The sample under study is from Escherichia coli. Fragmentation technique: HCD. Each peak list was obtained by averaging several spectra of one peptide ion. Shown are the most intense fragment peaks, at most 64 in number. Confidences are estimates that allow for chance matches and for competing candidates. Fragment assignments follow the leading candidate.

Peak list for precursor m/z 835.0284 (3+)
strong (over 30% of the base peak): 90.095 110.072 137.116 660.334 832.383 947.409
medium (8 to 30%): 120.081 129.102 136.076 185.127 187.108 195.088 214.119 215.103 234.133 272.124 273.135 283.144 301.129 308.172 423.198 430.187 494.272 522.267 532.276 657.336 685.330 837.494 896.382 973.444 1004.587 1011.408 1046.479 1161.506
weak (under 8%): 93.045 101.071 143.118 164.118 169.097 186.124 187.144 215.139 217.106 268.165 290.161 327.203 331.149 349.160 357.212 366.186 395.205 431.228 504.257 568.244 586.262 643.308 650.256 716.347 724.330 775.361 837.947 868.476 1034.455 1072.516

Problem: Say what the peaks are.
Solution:
| m/z | ion |
|---|---|
| 185.127 | y1 |
| 724.330 | y5 |
| 896.382 | y7 |
| 1011.408 | y8 |
| 215.103 | b2 |
| 272.124 | b3 |
| 522.267 | b5 |
| 685.330 | b6 |
| 1034.455 | b9 |
| 268.165 | y2-CH4SO |
| 431.228 | y3-CH4SO |
| 532.276 | y4-CH4SO |
| 660.334 | y5-CH4SO |
| 775.361 | y6-CH4SO |
| 832.383 | y7-CH4SO |
| 947.409 | y8-CH4SO |
| 504.257 | b5-H2O |
| 187.108 | a2 |
| 494.272 | a5 |
| 657.336 | a6 |
| 308.172 | int GLH |
| 423.198 | int DGLH |
| 101.071 | immonium Q |
| 110.072 | immonium H |
| 120.081 | immonium F |
| 136.076 | immonium Y |

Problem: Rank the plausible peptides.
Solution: VDGLHYFSDNKSEDGDQTYM(ox)R(+10)
Estimated confidence: 99%
Other contenders: -